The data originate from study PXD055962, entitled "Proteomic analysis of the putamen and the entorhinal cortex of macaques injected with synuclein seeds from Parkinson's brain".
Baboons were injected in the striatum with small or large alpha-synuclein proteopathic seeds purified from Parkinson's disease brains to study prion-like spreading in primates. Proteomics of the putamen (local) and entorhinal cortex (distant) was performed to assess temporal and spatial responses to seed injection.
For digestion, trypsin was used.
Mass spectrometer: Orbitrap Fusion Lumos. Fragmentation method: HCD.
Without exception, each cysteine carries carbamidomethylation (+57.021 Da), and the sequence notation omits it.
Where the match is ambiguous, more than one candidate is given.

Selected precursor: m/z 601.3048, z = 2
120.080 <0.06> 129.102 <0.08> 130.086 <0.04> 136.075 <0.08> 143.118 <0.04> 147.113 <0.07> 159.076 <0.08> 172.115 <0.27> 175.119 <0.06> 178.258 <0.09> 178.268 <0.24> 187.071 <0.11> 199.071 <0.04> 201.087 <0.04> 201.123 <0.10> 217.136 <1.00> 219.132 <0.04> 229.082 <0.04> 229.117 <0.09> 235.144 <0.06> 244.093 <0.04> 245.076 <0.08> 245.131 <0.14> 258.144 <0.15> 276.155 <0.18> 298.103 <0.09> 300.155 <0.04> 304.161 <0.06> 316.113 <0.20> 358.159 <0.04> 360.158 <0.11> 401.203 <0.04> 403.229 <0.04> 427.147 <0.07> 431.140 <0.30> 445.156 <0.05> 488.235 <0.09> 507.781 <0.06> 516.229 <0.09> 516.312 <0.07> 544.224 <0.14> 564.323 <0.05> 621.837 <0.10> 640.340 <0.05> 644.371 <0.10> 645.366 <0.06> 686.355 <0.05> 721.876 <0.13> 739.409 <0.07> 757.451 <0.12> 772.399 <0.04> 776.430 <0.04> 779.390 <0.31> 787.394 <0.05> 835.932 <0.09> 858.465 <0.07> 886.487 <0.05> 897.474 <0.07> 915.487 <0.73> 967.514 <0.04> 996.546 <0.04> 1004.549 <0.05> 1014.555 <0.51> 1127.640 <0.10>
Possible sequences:
- [+42.0106]-ADSELQLVER (prob. 90%)
Modified residues: acetylation on the N-terminus
Error: -3.0 ppm
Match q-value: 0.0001
Stretches of unproven order: A1-D2
Peaks accounted for:
- b3, 316.113
- y6, 757.451
- y5, 644.371
- b3-H2O, 298.103
- y4, 516.312
- b4-H2O, 427.147
- y1, 175.119
- y2, 304.161
- b4, 445.156
- y3, 403.229
- a2, 201.087
- b2, 229.082